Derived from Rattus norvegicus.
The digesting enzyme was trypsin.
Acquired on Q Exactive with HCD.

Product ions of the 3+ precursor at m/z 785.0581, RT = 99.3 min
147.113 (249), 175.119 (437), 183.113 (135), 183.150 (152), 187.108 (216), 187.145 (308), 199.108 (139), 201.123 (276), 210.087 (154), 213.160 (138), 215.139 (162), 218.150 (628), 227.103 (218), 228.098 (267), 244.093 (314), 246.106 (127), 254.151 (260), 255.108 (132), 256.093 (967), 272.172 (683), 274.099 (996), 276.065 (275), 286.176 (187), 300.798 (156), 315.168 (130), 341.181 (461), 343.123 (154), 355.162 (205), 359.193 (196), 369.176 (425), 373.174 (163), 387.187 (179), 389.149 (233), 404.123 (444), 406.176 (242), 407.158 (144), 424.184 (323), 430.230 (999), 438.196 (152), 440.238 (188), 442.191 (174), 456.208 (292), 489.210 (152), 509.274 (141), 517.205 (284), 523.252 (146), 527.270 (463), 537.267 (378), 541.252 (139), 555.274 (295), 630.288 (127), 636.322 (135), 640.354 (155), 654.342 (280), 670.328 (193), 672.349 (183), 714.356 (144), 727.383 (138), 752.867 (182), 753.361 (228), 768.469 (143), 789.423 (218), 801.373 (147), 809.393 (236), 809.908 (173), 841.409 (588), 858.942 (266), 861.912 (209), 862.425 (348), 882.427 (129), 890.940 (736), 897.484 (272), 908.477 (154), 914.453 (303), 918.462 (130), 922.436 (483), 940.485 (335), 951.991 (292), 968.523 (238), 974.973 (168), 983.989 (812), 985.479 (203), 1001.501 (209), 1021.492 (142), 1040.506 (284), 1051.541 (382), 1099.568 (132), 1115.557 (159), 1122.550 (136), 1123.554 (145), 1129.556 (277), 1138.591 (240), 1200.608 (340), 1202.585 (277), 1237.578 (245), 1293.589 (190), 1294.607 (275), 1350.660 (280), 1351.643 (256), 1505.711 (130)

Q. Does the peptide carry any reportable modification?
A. Yes. Mods: deamidation on N1 and oxidation on M14.

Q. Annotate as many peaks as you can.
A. 175.119 is y1 +R; 440.238 is y4 +GHA; 527.270 is y5 +S; 640.354 is y6 +I; 727.383 is y7 +S; 897.484 is y9 +IG; 968.523 is y10 +A; 1115.557 is y11 +M[Oxidation]; 1202.585 is y12 +S; 670.328 is y13^2 +H; 841.409 is y17^2; 890.940 is y18^2 +V; 940.485 is y19^2 +V; 983.989 is y20^2 +S; 274.099 is b3 +N[Deamidated]GT; 387.187 is b4 +I; 672.349 is b7 +SVV; 1138.591 is y12-CH4SO; 858.942 is y18-CH4SO^2; 882.427 is y18-NH3^2; 908.477 is y19-CH4SO^2; 951.991 is y20-CH4SO^2; 974.973 is y20-H2O^2; 256.093 is b3-H2O; 369.176 is b4-H2O; 456.208 is b5-H2O; 555.274 is b6-H2O; 654.342 is b7-H2O; 246.106 is a3; 359.193 is a4; 286.176 is int. SVV

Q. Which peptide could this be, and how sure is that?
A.
1. N[Deamidated]GTISVVLGGDHSM[Oxidation]AIGSISGHAR | 98%

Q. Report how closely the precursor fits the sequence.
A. Against the calculated m/z of 785.0570, the error is +1.4 ppm.